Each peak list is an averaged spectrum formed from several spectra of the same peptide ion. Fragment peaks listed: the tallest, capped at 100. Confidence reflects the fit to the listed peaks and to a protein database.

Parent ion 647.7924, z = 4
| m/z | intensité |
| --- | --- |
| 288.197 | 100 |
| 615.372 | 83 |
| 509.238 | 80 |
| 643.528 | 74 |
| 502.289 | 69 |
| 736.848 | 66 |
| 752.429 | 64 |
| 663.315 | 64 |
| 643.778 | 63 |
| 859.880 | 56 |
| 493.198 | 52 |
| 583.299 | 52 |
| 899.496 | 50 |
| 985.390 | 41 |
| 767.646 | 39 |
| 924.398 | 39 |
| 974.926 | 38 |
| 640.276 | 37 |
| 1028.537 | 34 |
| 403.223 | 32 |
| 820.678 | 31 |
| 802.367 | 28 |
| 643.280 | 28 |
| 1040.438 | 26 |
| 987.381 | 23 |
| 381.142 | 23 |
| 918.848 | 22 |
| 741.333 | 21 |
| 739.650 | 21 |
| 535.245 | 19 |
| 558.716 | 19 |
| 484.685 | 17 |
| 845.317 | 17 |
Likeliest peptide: KNEHMTEDMFC(+57.02)HEFHLVDLR (firm)
PTMs: carbamidomethylation on C11; Formula: C111H166N32O34S3; Intensity explained: 99%; Bonds covered: 17 of 19; Order taken from the database: N2-E3, L19-R20
Assigned peaks: 288.197: y2; 403.223: y3; 502.289: y4; 615.372: y5; 752.429: y6; 899.496: y7; 1028.537: y8; 583.299: y9(2+); 663.315: y10(2+); 736.848: y11(2+); 802.367: y12(2+); 535.245: y12(3+); 859.880: y13(2+); 924.398: y14(2+); 974.926: y15(2+); 1040.438: y16(2+); 739.650: y17(3+); 820.678: y19(3+); 509.238: b4; 640.276: b5; 985.390: b8; 493.198: b8(2+); 558.716: b9(2+); 845.317: b13(2+); 918.848: b14(2+); 987.381: b15(2+); 767.646: b18(3+); 484.685: b8-NH3(2+); 643.280: prec-H2O(4+); 643.528: prec-NH3(4+); 381.142: int. NEH; 643.778: prec-NH3(4+)+i

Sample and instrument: Sample from Zea mays. Fragmentation = CID.